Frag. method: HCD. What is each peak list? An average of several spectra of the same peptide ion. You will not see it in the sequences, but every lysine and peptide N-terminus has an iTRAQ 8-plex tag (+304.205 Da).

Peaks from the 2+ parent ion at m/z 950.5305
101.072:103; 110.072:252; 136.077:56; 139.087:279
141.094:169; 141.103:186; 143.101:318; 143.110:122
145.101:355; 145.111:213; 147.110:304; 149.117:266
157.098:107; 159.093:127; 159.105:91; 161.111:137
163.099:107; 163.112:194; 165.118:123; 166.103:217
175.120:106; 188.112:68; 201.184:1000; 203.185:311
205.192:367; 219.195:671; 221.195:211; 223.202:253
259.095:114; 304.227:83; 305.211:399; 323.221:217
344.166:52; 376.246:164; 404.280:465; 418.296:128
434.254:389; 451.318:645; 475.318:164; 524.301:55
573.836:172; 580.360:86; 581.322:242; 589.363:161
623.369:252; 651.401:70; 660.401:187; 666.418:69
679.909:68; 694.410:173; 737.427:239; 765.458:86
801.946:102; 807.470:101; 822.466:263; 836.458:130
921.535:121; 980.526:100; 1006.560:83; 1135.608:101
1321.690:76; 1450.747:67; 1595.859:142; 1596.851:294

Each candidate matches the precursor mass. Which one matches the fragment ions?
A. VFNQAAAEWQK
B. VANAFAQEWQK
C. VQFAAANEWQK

Which one? B, VANAFAQEWQK. b and y ions matched: 6 for A, 10 for B and 6 for C.

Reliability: 99%
Matched peaks:
y1+	451.318
y3+	765.458
b1+	404.280
b2+	475.318
b3+	589.363
b4+	660.401
b5+	807.470
b7+	1006.560
b8+	1135.608
b9+	1321.690
immonium Q	101.072
immonium W	159.093
tag ion	305.211